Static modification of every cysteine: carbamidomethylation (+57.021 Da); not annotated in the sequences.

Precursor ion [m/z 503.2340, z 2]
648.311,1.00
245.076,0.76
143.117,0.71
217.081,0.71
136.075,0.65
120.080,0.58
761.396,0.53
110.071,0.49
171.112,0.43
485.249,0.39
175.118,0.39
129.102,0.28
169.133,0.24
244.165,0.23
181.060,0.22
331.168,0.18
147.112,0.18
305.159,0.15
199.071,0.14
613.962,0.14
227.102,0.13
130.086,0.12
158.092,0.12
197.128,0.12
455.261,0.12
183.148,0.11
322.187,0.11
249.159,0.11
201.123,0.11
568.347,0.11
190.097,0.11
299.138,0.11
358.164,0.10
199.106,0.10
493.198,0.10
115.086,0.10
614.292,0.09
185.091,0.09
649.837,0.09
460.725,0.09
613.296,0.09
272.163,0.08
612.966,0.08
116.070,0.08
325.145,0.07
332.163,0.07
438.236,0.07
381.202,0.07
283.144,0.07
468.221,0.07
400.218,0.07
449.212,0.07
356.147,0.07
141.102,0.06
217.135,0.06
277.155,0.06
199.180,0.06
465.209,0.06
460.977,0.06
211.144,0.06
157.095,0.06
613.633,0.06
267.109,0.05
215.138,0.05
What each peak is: 175.118 y1 +R, 322.187 y2 +F, 485.249 y3 +Y, 648.311 y4 +Y, 761.396 y5 +I, 381.202 y5++, 245.076 b2 +DE, 358.164 b3 +I, 158.092 y1-NH3, 305.159 y2-NH3, 468.221 y3-NH3, 217.081 a2, 249.159 int IY-CO, 277.155 int IY, 120.080 imm(F), 136.075 imm(Y)
Ranking:
  DEIYYFR: 0.98
Monoisotopic mass: 1004.4603 Da
Share of listed intensity explained: 48%
Cleavages seen: 5 of 6
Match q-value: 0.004
Protein: Protein polybromo-1 (PBRM1, Q86U86)
Location: 1286-1292
Protein's organism: Homo sapiens
Neutral mass: 1004.453 Da
Residues whose order the peaks leave open: D1-E2

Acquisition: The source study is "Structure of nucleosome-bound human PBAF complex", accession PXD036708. The origin of the sample is Homo sapiens. The sample: strain: Expi293F; material: purified recombinant PBAF complex bound to acetylated nucleosome; treatment: DSS cross-linking with ADP-BeF3. Protease: trypsin. Acquisition: HCD on Q Exactive.